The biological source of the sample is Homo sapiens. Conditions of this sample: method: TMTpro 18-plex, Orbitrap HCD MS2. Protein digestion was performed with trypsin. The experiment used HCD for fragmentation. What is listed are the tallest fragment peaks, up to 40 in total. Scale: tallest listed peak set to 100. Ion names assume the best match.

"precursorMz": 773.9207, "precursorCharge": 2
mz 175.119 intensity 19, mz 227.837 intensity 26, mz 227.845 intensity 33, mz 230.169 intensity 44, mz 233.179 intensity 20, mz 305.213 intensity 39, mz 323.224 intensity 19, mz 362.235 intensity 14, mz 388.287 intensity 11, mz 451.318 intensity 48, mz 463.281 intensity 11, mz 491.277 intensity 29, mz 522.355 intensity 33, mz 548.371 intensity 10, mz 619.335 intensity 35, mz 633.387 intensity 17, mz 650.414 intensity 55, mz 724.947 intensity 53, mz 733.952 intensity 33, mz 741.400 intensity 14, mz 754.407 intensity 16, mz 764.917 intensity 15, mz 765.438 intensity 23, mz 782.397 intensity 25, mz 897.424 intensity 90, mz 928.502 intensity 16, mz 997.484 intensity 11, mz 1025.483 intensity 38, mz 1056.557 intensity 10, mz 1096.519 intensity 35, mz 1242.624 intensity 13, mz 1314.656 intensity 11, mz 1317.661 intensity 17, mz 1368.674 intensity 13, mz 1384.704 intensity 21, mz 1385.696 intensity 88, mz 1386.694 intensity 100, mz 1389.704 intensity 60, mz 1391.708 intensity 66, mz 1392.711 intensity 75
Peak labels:
451.318: y(1)+ +K(tmtpro)
522.355: y(2)+ +A
650.414: y(3)+ +Q
765.438: y(4)+ +D
928.502: y(5)+ +Y
1056.557: y(6)+ +Q
362.235: b(1)+ +(tmtpro)-G
491.277: b(2)+ +E
619.335: b(3)+ +Q
782.397: b(4)+ +Y
897.424: b(5)+ +D
1025.483: b(6)+ +Q
1096.519: b(7)+ +A
633.387: y(3)-NH3+
463.281: a(2)+
754.407: a(4)+
997.484: a(6)+
764.917: precursor-H2O++
305.213: whole tag
Leading candidate: (tmtpro)-GEQYDQAK(tmtpro) (99%)
Elemental formula: C55[13C]14H109N13[15N]4O22
Precursor error: -1.0 ppm
Bond coverage: 7 of 7
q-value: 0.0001
Neutral mass: 1545.827 Da